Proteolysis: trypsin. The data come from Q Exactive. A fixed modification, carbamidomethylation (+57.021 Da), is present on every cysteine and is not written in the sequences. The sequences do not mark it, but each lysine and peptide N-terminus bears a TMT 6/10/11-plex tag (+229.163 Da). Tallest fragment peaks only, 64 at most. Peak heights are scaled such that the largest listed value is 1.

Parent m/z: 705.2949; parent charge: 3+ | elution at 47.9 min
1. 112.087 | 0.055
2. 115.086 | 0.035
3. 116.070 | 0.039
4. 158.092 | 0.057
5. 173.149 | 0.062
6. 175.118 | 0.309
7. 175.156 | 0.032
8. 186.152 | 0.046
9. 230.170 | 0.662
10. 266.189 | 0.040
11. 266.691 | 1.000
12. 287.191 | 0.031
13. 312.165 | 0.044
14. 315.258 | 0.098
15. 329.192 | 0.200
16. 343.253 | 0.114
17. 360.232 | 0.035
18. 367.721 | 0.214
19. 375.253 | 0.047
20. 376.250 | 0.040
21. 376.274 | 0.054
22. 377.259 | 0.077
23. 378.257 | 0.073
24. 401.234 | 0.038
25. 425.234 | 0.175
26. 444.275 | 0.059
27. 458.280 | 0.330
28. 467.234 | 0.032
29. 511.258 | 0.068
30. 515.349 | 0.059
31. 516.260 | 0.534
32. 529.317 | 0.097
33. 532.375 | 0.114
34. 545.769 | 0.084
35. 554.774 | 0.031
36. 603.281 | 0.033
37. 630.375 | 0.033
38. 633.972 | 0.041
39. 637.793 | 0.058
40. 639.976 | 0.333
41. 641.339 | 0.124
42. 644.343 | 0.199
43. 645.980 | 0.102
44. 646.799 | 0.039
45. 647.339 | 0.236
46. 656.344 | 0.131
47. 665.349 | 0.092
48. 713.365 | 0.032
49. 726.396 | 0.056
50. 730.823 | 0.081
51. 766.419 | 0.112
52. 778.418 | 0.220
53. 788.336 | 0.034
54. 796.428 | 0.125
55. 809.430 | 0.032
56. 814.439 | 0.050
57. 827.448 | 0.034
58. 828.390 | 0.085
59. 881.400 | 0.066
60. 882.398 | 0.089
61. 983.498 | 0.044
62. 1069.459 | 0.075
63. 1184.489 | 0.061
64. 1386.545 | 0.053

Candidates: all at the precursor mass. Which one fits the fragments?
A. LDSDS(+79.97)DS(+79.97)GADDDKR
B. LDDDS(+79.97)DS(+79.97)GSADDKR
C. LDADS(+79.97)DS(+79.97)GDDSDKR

C fits best.

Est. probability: 99%
Ion assignments: 112.087: imm. R-NH3; 158.092: y1-NH3; 175.118: y1; 230.170: tag ion; 266.691: y2^2; 315.258: a1; 343.253: b1; 367.721: y4^2; 425.234: y5^2; 458.280: b2; 511.258: y7^2; 515.349: y2-NH3; 529.317: b3; 532.375: y2; 545.769: y8-H3PO4^2; 603.281: y9-H3PO4^2; 630.375: y3-NH3; 644.343: b4; 713.365: b5-H3PO4; 828.390: b6-H3PO4